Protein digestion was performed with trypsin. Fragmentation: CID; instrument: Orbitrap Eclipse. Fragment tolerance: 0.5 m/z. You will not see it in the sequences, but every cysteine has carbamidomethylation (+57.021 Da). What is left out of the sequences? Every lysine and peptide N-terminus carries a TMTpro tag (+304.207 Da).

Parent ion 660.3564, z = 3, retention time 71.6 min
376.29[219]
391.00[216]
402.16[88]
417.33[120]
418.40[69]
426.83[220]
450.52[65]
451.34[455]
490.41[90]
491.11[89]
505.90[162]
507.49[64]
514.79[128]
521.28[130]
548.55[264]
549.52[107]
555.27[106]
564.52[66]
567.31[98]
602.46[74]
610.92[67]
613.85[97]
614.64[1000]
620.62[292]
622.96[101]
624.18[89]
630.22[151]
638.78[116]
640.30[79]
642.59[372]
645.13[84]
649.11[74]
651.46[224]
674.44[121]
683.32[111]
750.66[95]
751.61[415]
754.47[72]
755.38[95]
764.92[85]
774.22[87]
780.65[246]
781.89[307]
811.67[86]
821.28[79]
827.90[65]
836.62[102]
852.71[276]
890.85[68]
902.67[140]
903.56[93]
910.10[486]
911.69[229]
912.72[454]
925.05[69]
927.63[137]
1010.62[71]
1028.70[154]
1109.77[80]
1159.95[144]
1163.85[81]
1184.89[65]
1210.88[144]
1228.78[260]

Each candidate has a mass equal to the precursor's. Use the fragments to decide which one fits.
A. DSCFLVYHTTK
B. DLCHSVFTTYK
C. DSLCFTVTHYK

It's C: DSLCFTVTHYK. The number of matched b and y ions is 5 for A, 6 for B and 14 for C.

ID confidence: 99%
Ion assignments: 451.34 is y1 +K, 614.64 is y2 +Y, 751.61 is y3 +H, 852.71 is y4 +T, 507.49 is b2 +DS, 620.62 is b3 +L, 927.63 is b5 +CF, 1028.70 is b6 +T, 564.52 is b7 2+ +V, 1228.78 is b8 +T, 764.92 is b10 2+ +HY, 602.46 is b3-H2O, 1010.62 is b6-H2O, 505.90 is b6-H2O 2+, 1109.77 is b7-H2O, 780.65 is b4 or y10 2+